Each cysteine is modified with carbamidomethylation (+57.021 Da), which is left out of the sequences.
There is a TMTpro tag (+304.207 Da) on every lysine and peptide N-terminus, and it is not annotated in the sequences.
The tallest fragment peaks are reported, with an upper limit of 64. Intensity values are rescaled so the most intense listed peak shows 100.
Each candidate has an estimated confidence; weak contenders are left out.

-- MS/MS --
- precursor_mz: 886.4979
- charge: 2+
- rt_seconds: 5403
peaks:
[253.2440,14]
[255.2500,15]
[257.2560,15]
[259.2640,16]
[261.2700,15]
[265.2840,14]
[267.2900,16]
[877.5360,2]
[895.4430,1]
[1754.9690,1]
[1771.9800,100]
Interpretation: SSTWEGIQAGK
ID confidence: 60%
Next best: none of these (40%)
Observed mass: 1770.981 Da
Marked peaks: {"1771.9800": "p", "877.5360": "y6", "895.4430": "b5"}

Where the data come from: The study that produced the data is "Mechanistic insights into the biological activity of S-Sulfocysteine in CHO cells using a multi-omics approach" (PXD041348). The sample was obtained from Cricetulus griseus. Recorded for this sample: run type: fraction series; strain: CHO-K1 GS; material: cells; extract: tryptic peptides, high pH reversed-phase fraction; fraction: fraction 3. Digested with trypsin. MS/MS acquired on timsTOF Pro.